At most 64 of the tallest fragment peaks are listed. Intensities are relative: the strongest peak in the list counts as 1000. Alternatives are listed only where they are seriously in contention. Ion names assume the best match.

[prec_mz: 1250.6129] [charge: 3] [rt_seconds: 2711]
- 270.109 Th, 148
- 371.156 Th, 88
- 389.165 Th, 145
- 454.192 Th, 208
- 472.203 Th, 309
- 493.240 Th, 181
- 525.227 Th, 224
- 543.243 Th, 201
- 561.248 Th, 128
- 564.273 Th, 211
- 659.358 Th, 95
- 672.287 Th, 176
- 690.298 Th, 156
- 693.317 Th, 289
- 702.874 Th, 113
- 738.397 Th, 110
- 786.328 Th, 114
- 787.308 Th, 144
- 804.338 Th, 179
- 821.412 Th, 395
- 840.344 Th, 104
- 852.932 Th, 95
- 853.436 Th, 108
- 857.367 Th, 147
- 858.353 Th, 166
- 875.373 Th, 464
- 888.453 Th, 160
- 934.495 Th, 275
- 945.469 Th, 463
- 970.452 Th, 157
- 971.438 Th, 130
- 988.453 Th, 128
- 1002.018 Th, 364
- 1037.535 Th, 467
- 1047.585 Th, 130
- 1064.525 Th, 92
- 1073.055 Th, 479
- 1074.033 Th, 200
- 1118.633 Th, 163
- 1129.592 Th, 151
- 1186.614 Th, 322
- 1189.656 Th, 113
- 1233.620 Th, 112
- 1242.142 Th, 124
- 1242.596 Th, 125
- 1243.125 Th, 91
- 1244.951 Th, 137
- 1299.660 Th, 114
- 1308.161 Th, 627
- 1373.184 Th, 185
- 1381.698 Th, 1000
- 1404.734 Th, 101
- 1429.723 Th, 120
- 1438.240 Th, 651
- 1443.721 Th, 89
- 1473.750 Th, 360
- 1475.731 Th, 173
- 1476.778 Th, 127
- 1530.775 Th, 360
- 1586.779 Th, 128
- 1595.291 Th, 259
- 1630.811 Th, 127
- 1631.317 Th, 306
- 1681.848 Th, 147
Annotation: 270.109 (b3-H2O) | 371.156 (b4-H2O) | 389.165 (b4) | 472.203 (b5-H2O) | 493.240 (y5) | 543.243 (b6-H2O) | 561.248 (b6) | 564.273 (y6) | 659.358 (y14 2+) | 672.287 (b7-H2O) | 690.298 (b7) | 693.317 (y7) | 702.874 (y15 2+) | 738.397 (y16 2+) | 786.328 (b8-H2O) | 787.308 (b8-NH3) | 804.338 (b8) | 821.412 (y8) | 852.932 (y18 2+) | 853.436 (y18 2+ isotope) | 857.367 (b9-H2O) | 858.353 (b9-NH3) | 875.373 (b9) | 888.453 (y19 2+) | 934.495 (y9) | 945.469 (y20 2+) | 970.452 (b10-H2O) | 971.438 (b10-NH3) | 988.453 (b10) | 1002.018 (y21 2+) | 1037.535 (y22 2+) | 1047.585 (y10) | 1064.525 (y23-NH3 2+) | 1073.055 (y23 2+) | 1118.633 (y11) | 1129.592 (y24 2+) | 1186.614 (y25 2+) | 1189.656 (y12) | 1242.142 (y26-H2O 2+) | 1244.951 (precursor-NH3 3+) | 1299.660 (y27-NH3 2+) | 1308.161 (y27 2+) | 1373.184 (y28-NH3 2+) | 1381.698 (y28 2+) | 1404.734 (y15) | 1429.723 (y29-NH3 2+) | 1438.240 (y29 2+) | 1473.750 (y30 2+) | 1530.775 (y31 2+) | 1586.779 (y32-NH3 2+) | 1595.291 (y32 2+) | 1630.811 (y33 2+) | 1631.317 (y33 2+ isotope)
Sequences that fit:
* ASETTAENALFNENLAALNANDASGAAALIKEASGSSR (confident)
Elemental formula: C155H253N47O61 | Theoretical neutral mass: 3748.8140 Da | Error: +0.8 ppm | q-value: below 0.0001 | Source protein: TPR repeat-containing protein (Amuc_0466, B2UNJ2) | Residues: 458-495 | Taxon: Akkermansia muciniphila | Residues the ladder does not order: A1-T4, N12-E13, N21-D22, G25-A26, S34-R38

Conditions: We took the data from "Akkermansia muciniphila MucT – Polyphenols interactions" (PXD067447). Material from Akkermansia muciniphila ATCC BAA-835 was analysed. Recorded for this sample: strain: MucT (ATCC BAA-835); material: cells; medium: basal medium; treatment: vehicle control; time: 12 h. The proteins had been digested by trypsin. Spectra from Orbitrap Exploris 480, fragmentation method HCD.